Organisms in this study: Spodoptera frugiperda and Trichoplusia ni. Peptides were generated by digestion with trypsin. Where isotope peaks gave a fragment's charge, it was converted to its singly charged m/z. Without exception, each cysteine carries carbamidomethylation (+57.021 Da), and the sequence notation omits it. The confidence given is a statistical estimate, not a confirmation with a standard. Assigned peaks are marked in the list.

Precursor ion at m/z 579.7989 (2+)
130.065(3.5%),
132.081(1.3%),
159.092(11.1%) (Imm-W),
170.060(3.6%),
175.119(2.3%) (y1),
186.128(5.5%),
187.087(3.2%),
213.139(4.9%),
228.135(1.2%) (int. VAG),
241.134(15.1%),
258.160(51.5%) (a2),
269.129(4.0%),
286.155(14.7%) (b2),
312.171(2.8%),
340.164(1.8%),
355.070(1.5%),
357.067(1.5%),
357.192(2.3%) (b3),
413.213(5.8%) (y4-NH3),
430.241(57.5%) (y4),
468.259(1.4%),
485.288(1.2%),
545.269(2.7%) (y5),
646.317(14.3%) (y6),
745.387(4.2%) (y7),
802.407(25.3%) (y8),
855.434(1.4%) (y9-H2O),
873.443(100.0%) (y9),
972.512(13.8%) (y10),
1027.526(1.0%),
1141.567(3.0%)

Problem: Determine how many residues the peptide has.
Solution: Length: 11 residues.

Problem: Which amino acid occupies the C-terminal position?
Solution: R = arginine.

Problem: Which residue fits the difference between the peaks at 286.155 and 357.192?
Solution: A residue mass of 71.037, that of alanine (A), matches the observed gap of 71.037.

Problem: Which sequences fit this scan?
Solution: WVAGVTDPSAR
Assignment confidence: high, 99%

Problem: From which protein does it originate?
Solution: Asparagine synthetase [glutamine-hydrolyzing] (LOC113495260, A0A7E5VN03, Trichoplusia ni), residues 534 to 544.

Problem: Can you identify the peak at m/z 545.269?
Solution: The peak at m/z 545.269 is the ion y5, which here means the last 5 residues (DPSAR), charge 1+.

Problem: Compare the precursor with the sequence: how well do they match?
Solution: With a calculated m/z of 579.7987, the error comes to +0.3 ppm.

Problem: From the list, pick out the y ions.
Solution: y1, y4, y5, y6, y7, y8, y9 and y10.